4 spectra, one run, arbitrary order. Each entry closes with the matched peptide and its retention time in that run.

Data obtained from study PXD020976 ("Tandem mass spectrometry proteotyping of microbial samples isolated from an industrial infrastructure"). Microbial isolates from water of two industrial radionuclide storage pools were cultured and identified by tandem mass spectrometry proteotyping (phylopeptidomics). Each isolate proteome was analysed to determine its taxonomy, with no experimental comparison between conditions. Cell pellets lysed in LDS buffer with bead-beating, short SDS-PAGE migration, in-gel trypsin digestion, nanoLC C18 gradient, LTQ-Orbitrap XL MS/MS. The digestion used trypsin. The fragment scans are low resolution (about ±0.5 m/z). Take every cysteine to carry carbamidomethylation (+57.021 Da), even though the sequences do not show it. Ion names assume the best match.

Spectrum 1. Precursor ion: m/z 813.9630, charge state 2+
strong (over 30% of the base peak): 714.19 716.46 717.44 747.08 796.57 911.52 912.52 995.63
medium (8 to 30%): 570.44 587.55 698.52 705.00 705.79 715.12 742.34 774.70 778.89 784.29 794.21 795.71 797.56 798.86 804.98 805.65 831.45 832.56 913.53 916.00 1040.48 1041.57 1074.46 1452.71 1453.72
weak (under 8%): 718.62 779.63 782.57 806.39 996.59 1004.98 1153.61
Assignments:
| m/z | ion |
|---|---|
| 714.19 | y12^2 |
| 911.52 | b8 |
| 716.46 | y6 |
| 912.52 | b8 isotope |
| 796.57 | b7 |
| 717.44 | y6 isotope |
| 797.56 | b7 isotope |
| 831.45 | y7 |
| 804.98 | prec-H2O^2 |
| 587.55 | y5 |
| 1074.46 | y9 |
| 832.56 | y7 isotope |
| 1452.71 | b13 |
| 1453.72 | b13 isotope |
| 698.52 | y6-H2O |
| 1040.48 | b9 |
| 570.44 | y5-NH3 or b10^2 |
| 705.00 | y12-H2O^2 |
| 779.63 | b7-NH3 |
Best hit: SIPVRKDDEVTIVR [confident, 99%]
tR = 10.2 min

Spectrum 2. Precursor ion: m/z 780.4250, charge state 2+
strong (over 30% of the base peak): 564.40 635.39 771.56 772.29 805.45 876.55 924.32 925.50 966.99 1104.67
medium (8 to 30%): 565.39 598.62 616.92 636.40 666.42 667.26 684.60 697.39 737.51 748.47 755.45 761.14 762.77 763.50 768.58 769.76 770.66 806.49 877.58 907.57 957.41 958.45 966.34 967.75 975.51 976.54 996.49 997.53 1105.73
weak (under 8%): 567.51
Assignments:
| m/z | ion |
|---|---|
| 771.56 | prec-H2O^2 |
| 772.29 | prec-NH3^2 |
| 805.45 | y7 |
| 635.39 | y5 |
| 564.40 | y4 |
| 876.55 | y8 |
| 1104.67 | y10 |
| 996.49 | b10 |
| 975.51 | y9 |
| 565.39 | y4 isotope |
| 616.92 | y11^2 |
| 806.49 | y7 isotope |
| 636.40 | y5 isotope |
| 666.42 | b6-H2O |
| 976.54 | y9 isotope |
| 877.58 | y8 isotope |
| 1105.73 | y10 isotope |
| 748.47 | y6 |
| 997.53 | b10 isotope |
| 755.45 | b7 |
| 737.51 | b7-H2O |
| 684.60 | b6 or b13-H2O^2 |
| 907.57 | b9-H2O |
| 567.51 | b5-H2O |
Best hit: EVVKEVAGLAPYER [confident, 99%]
tR = 14.0 min

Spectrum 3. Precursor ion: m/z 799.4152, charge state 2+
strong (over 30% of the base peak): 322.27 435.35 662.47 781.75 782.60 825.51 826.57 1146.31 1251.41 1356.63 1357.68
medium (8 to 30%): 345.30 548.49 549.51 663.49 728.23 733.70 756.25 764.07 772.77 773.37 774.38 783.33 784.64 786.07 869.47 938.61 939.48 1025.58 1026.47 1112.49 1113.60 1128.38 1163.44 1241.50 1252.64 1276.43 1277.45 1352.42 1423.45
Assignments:
| m/z | ion |
|---|---|
| 825.51 | y6 |
| 435.35 | y3 |
| 662.47 | y5 |
| 826.57 | y6 isotope |
| 1356.63 | y11 |
| 322.27 | y2 |
| 938.61 | y7 |
| 1025.58 | y8 |
| 1163.44 | b10 |
| 1276.43 | b11 |
| 773.37 | b7 |
| 1277.45 | b11 isotope |
| 1112.49 | y9 |
| 1241.50 | y10 |
| 939.48 | y7 isotope |
| 1026.47 | y8 isotope |
| 548.49 | y4 |
| 663.49 | y5 isotope |
| 756.25 | b7-NH3 |
Best hit: LQDESSLYNIIFR [confident, 99%]
tR = 26.0 min

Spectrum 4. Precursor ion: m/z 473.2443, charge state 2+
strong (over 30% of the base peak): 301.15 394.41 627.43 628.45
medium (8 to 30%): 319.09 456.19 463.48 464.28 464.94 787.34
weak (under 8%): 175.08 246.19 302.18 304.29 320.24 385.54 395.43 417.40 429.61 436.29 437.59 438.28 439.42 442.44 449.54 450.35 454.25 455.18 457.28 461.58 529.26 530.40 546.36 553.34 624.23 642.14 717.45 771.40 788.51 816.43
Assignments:
| m/z | ion |
|---|---|
| 627.43 | y5 |
| 394.41 | y6^2 |
| 301.15 | b3-H2O |
| 628.45 | y5 isotope |
| 464.28 | prec-H2O^2 |
| 319.09 | b3 |
| 787.34 | y6 |
| 304.29 | y2 |
| 175.08 | y1 |
| 417.40 | y3 |
| 788.51 | y6 isotope |
| 771.40 | b7 |
| 529.26 | b5 |
| 624.23 | b6-H2O |
Best hit: ASCPIIER [confident, 99%]
tR = 9.6 min